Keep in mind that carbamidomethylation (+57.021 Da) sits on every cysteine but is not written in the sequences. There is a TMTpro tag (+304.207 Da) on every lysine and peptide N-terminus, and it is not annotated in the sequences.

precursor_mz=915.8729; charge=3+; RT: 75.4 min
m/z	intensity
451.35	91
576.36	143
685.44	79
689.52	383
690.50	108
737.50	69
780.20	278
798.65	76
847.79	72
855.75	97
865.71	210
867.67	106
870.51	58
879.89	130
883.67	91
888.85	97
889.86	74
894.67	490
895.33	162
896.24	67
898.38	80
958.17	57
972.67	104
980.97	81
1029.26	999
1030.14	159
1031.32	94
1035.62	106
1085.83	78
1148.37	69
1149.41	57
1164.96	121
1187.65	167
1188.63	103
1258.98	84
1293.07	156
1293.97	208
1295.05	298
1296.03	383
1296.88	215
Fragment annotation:
- 451.35: y(1)
- 685.44: y(3)
- 1187.65: y(7)
- 867.67: y(10)^2
- 980.97: y(12)^2
- 1029.26: y(13)^2
- 1085.83: y(14)^2
- 1164.96: y(16)^2
- 576.36: b(3)
- 689.52: b(4)
- 883.67: b(6)
- 780.20: b(10)^2
- 1148.37: b(16)^2
- 690.50: b(4) isotope
- 1188.63: y(7) isotope
Top hit: LSALPPEGGKPYLESFK - 0.99
PTMs: only the fixed ones; Formula: C110[13C]21H208N22[15N]6O34; Theoretical neutral mass: 2744.5934 Da; Mass error: +1.2 ppm; Cleavages seen: 9 of 16; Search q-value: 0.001; Taxon: Homo sapiens; Observed mass: 2744.597 Da

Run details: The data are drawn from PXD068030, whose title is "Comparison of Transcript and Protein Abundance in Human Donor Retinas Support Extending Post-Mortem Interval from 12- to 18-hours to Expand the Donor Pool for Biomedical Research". Species of origin: Homo sapiens. Sample details: material: retina (macular punch inferior to fovea); mixed in multiplex: post-mortem interval 12 h and 18 h, 7 donors; fraction: high pH fraction 34% acetonitrile. Protein cleavage by trypsin. Instrument = Orbitrap Eclipse; fragmentation = CID. Expect fragment mass errors of up to 0.5 m/z.